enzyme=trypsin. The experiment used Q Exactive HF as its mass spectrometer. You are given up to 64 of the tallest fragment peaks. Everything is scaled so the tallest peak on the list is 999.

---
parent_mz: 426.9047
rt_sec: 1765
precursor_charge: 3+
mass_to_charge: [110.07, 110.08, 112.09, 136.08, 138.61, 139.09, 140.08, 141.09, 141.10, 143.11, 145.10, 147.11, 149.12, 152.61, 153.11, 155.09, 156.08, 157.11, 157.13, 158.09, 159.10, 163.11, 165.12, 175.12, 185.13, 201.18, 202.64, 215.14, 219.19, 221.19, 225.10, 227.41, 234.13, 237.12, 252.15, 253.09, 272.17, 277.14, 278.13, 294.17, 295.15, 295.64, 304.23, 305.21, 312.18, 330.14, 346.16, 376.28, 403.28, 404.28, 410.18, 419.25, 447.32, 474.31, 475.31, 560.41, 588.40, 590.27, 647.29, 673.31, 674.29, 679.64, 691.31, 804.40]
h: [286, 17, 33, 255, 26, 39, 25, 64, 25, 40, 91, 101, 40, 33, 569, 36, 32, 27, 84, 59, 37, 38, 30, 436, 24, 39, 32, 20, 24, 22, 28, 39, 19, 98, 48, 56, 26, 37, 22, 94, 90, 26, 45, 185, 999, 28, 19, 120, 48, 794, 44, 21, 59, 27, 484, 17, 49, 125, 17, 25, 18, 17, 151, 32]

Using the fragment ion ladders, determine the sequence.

The neutral mass is 1277.692 Da for the 3+ precursor at m/z 426.9047.

y ladder as read from the C-terminus, with water plus a proton (19.018) as the base:
y1 175.12: +156.10 = R
y2 312.18: +137.06 = H
y4 590.27: +278.09 = a mass that would fit D + Y, or F + M, or M + M(+15.99)
y5 691.31: +101.04 = T
y6 804.40: +113.09 = L/I
What remains between the final y ion and the whole peptide (MH+)? 474.30 = a mass that would fit A + V, or G + L/I, after taking off the terminal +304.21

b-ion series, N-terminus onward, starting at 1.007 (a proton):
b1 404.28: +403.27 = V with the terminal +304.21
b2 475.31: +71.03 = A
b3 588.40: +113.09 = L/I

Partial sequence: [+304.2054]-VALT[gap 278.09]HR. L is written for L/I.

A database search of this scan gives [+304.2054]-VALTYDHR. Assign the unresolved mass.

278.09 Da is YD, whose residues add up to 278.090.
The peptide's calculated mass is 1277.703 Da.

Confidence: 99%
Peak assignments:
- imm. H, 110.07
- imm. R-NH3, 112.09
- imm. Y, 136.08
- y1-H2O, 157.11
- AL-CO internal, 157.13
- y1-NH3, 158.09
- y1, 175.12
- AL internal, 185.13
- LT internal, 215.14
- DH-CO internal, 225.10
- DH internal, 253.09
- y2-H2O, 294.17
- y2-NH3, 295.15
- y4++, 295.64
- y2, 312.18
- y5++, 346.16
- a1, 376.28
- b1, 404.28
- y3-NH3, 410.18
- a2, 447.32
- b2, 475.31
- a3, 560.41
- b3, 588.40
- y4, 590.27
- y5-H2O, 673.31
- y5-NH3, 674.29
- y5, 691.31
- y6, 804.40